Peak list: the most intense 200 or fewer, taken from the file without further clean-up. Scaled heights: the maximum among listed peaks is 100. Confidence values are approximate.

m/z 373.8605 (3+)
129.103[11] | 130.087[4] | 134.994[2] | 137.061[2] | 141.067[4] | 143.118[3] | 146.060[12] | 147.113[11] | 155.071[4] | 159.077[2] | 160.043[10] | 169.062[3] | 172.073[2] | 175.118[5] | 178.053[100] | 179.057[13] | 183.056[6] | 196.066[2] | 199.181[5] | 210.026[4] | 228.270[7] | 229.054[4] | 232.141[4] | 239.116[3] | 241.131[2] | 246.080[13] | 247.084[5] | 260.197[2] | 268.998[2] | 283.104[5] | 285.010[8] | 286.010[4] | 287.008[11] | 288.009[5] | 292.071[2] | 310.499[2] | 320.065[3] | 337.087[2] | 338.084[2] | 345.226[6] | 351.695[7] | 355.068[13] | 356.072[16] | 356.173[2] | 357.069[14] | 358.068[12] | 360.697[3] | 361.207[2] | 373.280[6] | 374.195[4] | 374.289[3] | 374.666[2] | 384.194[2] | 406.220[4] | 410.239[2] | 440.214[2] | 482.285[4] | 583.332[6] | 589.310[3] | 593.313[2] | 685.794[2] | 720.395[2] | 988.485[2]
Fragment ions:
175.118: y1
232.141: y2
345.226: y3
482.285: y4
583.332: y5
720.395: y6
360.697: y6 2+
410.239: y7 2+
351.695: y6-H2O 2+
169.062: b2-H2O
283.104: b3-H2O
159.077: a2
Matches: {"EGNVHTHLGR": "90%"}
Mods: none; Monoisotopic mass: 1118.5581 Da; Mass error: +1.4 ppm; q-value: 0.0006; From protein: N-terminal amino-acid N(alpha)-acetyltransferase NatA (LOC112461419, A0A6J1QN32)

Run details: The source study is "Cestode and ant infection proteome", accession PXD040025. Biological source: Temnothorax nylanderi. The protein sample was treated with trypsin for digestion. The instrument was Q Exactive HF, and the fragmentation method was HCD.